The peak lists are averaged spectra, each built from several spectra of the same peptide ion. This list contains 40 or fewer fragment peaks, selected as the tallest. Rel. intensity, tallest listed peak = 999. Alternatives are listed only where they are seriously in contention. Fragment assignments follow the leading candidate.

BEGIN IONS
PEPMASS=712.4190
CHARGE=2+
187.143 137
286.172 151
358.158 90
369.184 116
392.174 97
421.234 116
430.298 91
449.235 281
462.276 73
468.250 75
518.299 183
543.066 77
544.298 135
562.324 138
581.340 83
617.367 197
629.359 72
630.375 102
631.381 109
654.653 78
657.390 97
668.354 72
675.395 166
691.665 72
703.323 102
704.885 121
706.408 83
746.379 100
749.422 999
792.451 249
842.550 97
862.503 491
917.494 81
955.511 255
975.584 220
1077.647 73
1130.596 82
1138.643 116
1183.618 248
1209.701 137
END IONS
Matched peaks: y7 749.422; y8 862.503; b4 449.235; y9 975.584; internal-PAIVHV 617.367; internal-PAIVH 518.299; b6 675.395; b3 286.172; b5 562.324; y11 1209.701; a2 187.143; b5-H2O 544.298; a4 421.234; y10 1138.643; y3 369.184; b6-H2O 657.390; y5 581.340; y4 468.250
Leading candidate: TLAYLLPAIVHVN, 99%
Modified residues: none; Molecular formula: C68H110N16O17; Monoisotopic mass: 1422.8235 Da; Share of listed intensity explained: 61%; Residues the ladder does not order: T1-L2, P7-A8, H11-N13

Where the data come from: The sample was sourced from Zea mays. Precursor fragmentation: CID.